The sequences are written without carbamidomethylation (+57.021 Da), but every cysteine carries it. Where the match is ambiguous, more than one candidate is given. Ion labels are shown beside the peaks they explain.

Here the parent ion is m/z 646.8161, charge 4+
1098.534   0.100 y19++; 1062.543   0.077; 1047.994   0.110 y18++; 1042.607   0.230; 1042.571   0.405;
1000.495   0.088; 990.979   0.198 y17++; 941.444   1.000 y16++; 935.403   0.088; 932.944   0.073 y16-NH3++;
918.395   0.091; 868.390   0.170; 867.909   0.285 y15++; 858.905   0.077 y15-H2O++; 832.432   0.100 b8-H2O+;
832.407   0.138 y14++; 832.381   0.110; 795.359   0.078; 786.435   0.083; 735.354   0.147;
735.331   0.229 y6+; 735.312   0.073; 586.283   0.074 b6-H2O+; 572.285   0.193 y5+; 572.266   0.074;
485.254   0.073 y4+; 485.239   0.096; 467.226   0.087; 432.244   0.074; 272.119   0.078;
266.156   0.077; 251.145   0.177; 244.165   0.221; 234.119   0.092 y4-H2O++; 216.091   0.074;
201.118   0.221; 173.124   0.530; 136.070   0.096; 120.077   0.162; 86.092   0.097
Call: SLSTTNVFACSDRPTVIYSSNHK (confidence 90%)
Modified residues: only the fixed ones; Formula: C110H174N32O38S; Monoisotopic mass: 2583.2388 Da; Mass error: -1.3 ppm; Matched intensity: 43%; Bond coverage: 9 of 22; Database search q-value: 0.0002; Protein: DNA damage-binding protein 1 (DDB1, Q16531); Residues: 643-665; Species: Homo sapiens; Order not shown by the fragments: S1-T4, C10-I17, S20-K23

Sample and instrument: Material from Homo sapiens was analysed. Sample conditions: strain: 201B7 induced pluripotent stem cell line (passage 32); material: cell lysate tryptic digest. The digest was prepared with trypsin. These spectra were measured on TripleTOF 5600.